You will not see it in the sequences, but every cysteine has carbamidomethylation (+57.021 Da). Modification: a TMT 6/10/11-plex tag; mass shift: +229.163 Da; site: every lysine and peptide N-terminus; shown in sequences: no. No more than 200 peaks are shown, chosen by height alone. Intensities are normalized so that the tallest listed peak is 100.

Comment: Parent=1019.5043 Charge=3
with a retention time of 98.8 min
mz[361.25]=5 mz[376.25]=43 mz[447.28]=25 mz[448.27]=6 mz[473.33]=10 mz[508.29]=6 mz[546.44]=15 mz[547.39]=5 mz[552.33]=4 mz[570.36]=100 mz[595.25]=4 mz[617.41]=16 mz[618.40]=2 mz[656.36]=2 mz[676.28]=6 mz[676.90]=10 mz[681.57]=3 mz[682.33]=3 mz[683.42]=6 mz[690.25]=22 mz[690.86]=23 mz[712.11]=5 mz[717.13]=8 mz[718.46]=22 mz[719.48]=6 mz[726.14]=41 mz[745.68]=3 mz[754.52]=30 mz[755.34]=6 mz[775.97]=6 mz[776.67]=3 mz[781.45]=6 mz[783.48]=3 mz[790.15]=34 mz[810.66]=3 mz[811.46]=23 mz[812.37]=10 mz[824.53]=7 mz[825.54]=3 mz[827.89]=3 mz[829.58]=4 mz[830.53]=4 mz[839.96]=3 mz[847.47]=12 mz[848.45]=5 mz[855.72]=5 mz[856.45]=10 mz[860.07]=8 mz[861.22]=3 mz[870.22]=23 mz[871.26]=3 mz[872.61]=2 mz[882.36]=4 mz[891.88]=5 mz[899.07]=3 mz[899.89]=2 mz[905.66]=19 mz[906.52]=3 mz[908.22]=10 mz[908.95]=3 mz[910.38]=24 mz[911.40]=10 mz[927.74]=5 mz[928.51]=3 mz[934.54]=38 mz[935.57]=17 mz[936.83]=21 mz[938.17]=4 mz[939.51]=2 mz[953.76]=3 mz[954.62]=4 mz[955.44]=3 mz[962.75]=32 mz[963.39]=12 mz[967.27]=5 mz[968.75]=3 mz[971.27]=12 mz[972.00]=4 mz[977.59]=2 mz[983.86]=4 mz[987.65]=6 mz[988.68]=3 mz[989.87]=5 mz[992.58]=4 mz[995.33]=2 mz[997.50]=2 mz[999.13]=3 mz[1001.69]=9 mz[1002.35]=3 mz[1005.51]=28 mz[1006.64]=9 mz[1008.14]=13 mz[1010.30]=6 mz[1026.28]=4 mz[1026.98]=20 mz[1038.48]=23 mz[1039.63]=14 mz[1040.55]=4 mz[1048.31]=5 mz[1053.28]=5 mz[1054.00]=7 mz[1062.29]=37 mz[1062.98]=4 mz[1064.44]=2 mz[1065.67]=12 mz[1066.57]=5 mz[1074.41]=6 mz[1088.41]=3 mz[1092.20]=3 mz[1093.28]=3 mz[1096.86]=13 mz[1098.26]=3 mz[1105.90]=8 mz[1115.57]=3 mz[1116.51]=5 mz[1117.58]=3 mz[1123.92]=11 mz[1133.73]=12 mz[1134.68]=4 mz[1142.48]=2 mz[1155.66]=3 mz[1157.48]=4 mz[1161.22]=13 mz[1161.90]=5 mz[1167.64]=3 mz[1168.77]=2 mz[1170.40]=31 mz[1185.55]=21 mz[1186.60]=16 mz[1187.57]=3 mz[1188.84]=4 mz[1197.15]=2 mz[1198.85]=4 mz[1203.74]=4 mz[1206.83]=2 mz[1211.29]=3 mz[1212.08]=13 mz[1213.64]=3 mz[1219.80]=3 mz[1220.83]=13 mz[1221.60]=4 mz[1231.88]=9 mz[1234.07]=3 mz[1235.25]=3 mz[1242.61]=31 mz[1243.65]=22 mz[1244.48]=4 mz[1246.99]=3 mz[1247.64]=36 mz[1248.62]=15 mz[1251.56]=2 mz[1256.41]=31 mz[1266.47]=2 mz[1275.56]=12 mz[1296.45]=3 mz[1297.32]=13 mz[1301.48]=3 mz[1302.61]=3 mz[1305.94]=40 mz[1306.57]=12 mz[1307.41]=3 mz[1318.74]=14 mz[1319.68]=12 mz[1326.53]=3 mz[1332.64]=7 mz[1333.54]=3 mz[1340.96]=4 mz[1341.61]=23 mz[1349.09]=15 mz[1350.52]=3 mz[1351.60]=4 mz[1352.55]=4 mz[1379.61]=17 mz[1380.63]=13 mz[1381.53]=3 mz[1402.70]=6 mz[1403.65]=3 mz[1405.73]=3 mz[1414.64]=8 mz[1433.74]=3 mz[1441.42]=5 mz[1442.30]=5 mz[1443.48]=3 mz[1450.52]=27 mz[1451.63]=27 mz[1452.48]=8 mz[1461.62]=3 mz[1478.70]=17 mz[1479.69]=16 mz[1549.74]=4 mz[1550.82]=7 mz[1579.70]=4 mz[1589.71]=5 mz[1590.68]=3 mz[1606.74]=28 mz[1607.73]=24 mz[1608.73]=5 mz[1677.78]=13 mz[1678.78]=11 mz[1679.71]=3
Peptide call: MFSSEVQFGHAGACANQASETAVAK (prob. 99%)
Modifications: only the fixed ones; Theoretical neutral mass: 3055.4897 Da; Share of listed intensity explained: 59%; Cleavages seen: 24 of 24; Protein: ATP-citrate synthase (ACLY, P53396); Residues: 751-775; Organism: Homo sapiens; Measured neutral mass: 3055.491 Da; Stretches of unproven order: none
Fragment assignments: 376.25 is y_1, 726.14 is b_11 2+, 1305.94 is b_23 2+, 934.54 is y_7, 1062.29 is b_18 2+, 1247.64 is y_10, 790.15 is b_13 2+, 962.75 is b_16 2+, 1170.40 is b_20 2+, 1256.41 is b_22 2+, 1242.61 is b_9, 754.52 is b_12 2+, 1606.74 is y_14, 1005.51 is y_8, 1451.63 is b_11 iso1, 1450.52 is b_11, 447.28 is y_2, 1607.73 is y_14 iso1, 910.38 is b_6, 1341.61 is b_24 2+, 811.46 is b_5, 1038.48 is b_7, 718.46 is y_5, 690.25 is b_10 2+, 1243.65 is b_9 iso1, 1185.55 is b_8, 905.66 is b_15 2+, 1478.70 is y_12, 935.57 is y_7 iso1, 1379.61 is b_10, 617.41 is y_4, 1479.69 is y_12 iso1, 1186.60 is b_8 iso1, 1349.09 is y_24 2+, 1248.62 is y_10 iso1, 546.44 is y_3, 1318.74 is y_11, 1039.63 is b_7 iso1, 1380.63 is b_10 iso1, 1220.83 is b_21 2+, 1161.22 is b_20-H2O 2+, 1677.78 is y_15, 847.47 is y_6, 1133.73 is y_9, 1319.68 is y_11 iso1, 1275.56 is y_23 2+, 1678.78 is y_15 iso1, 911.40 is b_6 iso1, 812.37 is b_5 iso1, 908.22 is y_16 2+, 1231.88 is y_22 2+, 1006.64 is y_8 iso1, 719.48 is y_5 iso1, 448.27 is y_2 iso1, 508.29 is b_2, 848.45 is y_6 iso1, 361.25 is b_1, 547.39 is y_3 iso1, 1134.68 is y_9 iso1, 595.25 is b_3, 1549.74 is y_13, 682.33 is b_4, 618.40 is y_4 iso1

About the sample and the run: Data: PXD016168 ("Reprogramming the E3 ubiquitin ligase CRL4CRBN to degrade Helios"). The sample analysed here came from Homo sapiens. The sample: run type: fraction series; strain: Jurkat; material: cells; health: T-cell acute lymphoblastic leukemia cell line; time: 4 hours; tmt channels: vehicle (DMSO) x3, ALV1 1 µM, ALV2 1 µM; fraction: 3. The protease used was trypsin. Instrument: Orbitrap Fusion Lumos (fragmentation by CID). Expect fragment mass errors of up to 0.5 m/z.